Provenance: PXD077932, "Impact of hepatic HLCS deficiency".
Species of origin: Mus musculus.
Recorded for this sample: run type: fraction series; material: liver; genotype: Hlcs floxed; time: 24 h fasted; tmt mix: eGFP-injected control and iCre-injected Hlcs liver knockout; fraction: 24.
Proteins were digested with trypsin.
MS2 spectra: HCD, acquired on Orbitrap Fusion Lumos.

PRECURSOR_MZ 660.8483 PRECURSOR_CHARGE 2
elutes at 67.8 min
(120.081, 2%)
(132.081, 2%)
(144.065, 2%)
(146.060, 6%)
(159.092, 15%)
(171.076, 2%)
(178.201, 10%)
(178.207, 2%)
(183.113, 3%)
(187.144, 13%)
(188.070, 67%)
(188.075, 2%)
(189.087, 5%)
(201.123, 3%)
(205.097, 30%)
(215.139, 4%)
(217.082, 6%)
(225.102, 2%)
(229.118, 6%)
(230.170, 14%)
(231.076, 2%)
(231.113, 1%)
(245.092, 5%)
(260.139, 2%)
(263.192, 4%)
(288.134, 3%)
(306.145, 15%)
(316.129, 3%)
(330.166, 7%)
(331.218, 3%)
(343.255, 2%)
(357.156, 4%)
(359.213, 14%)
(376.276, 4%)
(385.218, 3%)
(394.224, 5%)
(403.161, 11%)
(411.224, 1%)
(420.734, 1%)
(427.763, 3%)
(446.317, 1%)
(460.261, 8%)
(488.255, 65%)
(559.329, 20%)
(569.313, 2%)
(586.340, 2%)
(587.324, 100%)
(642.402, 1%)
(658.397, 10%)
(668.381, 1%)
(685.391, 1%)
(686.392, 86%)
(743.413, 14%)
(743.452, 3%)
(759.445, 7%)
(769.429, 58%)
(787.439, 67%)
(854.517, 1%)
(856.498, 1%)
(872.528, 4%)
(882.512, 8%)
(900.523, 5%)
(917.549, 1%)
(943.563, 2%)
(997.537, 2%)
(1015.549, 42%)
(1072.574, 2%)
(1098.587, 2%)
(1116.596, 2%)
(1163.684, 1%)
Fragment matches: y1 = 205.097; y2 = 306.145; b1 = 359.213; b2 = 488.255; b3 = 587.324; b4 = 686.392; b5 = 787.439; b6 = 900.523; b7 = 1015.549; b8 = 1116.596; y2-H2O = 288.134; y3-H2O = 403.161; b3-H2O = 569.313; b4-H2O = 668.381; b5-H2O = 769.429; b6-H2O = 882.512; b7-H2O = 997.537; b8-H2O = 1098.587; a1 = 331.218; a2 = 460.261; a3 = 559.329; a4 = 658.397; a5 = 759.445; a6 = 872.528; internal VT-H2O = 183.113; internal TI-CO = 187.144; internal DT-CO = 189.087; internal VT = 201.123; internal TI = 215.139; internal DT = 217.082; internal EV = 229.118; internal TID = 330.166; imm W = 159.092; intact tag = 230.170
Peptide: (+229.16)-EEVVTIDTW, probability 0.99
Elemental formula: C57[13C]4H94N11[15N]O20 | Monoisotopic mass: 1319.6812 Da | Matched intensity: 79% | Bond coverage: 8 of 8 | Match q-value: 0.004 | Observed mass: 1319.682 Da